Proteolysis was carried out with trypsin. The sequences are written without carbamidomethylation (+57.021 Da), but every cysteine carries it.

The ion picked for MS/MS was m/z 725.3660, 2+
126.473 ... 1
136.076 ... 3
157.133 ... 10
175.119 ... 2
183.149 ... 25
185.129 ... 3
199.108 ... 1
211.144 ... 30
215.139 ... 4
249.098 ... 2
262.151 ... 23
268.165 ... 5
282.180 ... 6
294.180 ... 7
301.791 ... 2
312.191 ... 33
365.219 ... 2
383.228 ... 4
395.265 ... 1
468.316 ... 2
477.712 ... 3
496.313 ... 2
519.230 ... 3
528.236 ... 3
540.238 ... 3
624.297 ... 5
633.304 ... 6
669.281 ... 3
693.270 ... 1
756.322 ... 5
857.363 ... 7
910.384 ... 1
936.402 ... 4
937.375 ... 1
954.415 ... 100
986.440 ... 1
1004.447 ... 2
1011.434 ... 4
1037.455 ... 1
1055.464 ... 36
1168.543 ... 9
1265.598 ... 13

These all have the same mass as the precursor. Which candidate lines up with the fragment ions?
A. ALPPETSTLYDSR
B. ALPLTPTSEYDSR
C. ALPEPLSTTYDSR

ALPLTPTSEYDSR, choice B.

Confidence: secure
Annotation: 136.076 = imm(Y), 157.133 = a_2+, 175.119 = y_1+, 183.149 = internal LP-CO, 185.129 = b_2+, 199.108 = internal TP, 211.144 = internal LP, 215.139 = internal LT, 262.151 = y_2+, 282.180 = b_3+, 294.180 = internal PLT-H2O, 312.191 = internal PLT, 395.265 = b_4+, 468.316 = a_5+, 477.712 = y_8++, 496.313 = b_5+, 519.230 = y_9-H2O++, 528.236 = y_9++, 540.238 = y_4+, 624.297 = y_11-H2O++, 633.304 = y_11++, 669.281 = y_5+, 693.270 = internal PTSEYD, 756.322 = y_6+, 857.363 = y_7+, 936.402 = y_8-H2O+, 954.415 = y_8+, 1037.455 = y_9-H2O+, 1055.464 = y_9+, 1168.543 = y_10+, 1265.598 = y_11+